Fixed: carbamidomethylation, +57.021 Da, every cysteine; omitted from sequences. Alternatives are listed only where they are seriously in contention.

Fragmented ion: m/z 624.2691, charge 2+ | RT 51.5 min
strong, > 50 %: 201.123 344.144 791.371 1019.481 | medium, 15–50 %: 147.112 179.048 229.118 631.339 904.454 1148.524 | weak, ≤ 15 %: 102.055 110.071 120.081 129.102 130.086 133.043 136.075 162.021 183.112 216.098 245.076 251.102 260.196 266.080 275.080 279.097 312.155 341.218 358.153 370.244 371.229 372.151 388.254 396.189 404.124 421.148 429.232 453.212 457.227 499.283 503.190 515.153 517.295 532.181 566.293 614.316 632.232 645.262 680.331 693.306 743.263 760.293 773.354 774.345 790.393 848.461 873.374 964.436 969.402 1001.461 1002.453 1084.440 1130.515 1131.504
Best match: DLSHINTNSSC - high
Mods: only the fixed ones | Chemical formula: C48H78N16O21S | Theoretical neutral mass: 1246.5248 Da | Matched intensity: 28% | Backbone bonds with an ion: 6 of 10 | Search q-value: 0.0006 | Observed mass: 1246.524 Da | Termini: one end was not made by the enzyme | Residues the ladder does not order: D1-L2, S3-H4, T7-S9
Fragment ions:
mz,ion
179.048,y1
266.080,y2
229.118,b2
453.212,b4
566.293,b5
680.331,b6
201.123,a2
110.071,Imm-H
133.043,Imm-C(cam)

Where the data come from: Digestion enzyme: trypsin. Precursor fragmentation: HCD.